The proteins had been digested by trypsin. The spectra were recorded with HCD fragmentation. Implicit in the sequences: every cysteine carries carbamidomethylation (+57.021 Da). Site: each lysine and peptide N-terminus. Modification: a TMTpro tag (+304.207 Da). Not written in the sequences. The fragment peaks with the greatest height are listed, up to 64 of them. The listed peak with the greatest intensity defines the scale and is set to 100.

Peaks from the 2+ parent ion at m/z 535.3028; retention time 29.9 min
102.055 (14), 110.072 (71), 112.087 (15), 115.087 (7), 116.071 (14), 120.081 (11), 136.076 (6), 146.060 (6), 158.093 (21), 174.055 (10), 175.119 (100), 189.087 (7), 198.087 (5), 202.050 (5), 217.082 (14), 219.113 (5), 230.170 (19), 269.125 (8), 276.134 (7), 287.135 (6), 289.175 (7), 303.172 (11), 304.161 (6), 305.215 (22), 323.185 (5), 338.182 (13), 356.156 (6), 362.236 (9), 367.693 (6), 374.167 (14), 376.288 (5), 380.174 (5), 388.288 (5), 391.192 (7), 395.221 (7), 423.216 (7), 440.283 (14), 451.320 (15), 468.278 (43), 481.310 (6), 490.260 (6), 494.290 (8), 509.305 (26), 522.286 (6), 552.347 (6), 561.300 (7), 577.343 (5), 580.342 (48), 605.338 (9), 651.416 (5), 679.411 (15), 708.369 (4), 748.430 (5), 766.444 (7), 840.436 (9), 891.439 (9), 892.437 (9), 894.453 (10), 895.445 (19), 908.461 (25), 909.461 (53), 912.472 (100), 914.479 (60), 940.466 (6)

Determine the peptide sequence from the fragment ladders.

The precursor, m/z 535.3028 with charge state 2+, has neutral mass 1068.591 Da.

y series, C-terminal end first, starting from the mass of water plus a proton (19.018):
y1 175.119: +156.101 = R
y2 304.161: +129.042 = E
y3 391.192: +87.031 = S
y4 490.260: +99.068 = V
y5 561.300: +71.040 = A
y6 708.369: +147.069 = F
Spacing between the final y ion and MH+: 361.23 = G with the terminal +304.21

b-ion ladder, read starting at the N-terminus, from a single proton (1.007):
b1 362.236: +361.229 = G with the terminal +304.21
b2 509.305: +147.069 = F
b3 580.342: +71.037 = A
b4 679.411: +99.069 = V
b5 766.444: +87.033 = S
From the end of the b ladder to the whole peptide (MH+, less water): 285.14 = possibly E + R, or V + W (order not shown)

Result: GFAVSER, 1068.589 Da (calculated).

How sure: almost certain, 99%
Ion assignments: [(102.055, "imm(E)"), (112.087, "imm(R-NH3)"), (120.081, "imm(F)"), (158.093, "y1-NH3"), (175.119, "y1"), (287.135, "y2-NH3"), (304.161, "y2"), (305.215, "tag ion"), (362.236, "b1"), (374.167, "y3-NH3"), (391.192, "y3"), (481.310, "a2"), (490.260, "y4"), (509.305, "b2"), (552.347, "a3"), (561.300, "y5"), (580.342, "b3"), (651.416, "a4"), (679.411, "b4"), (708.369, "y6"), (748.430, "b5-H2O"), (766.444, "b5")]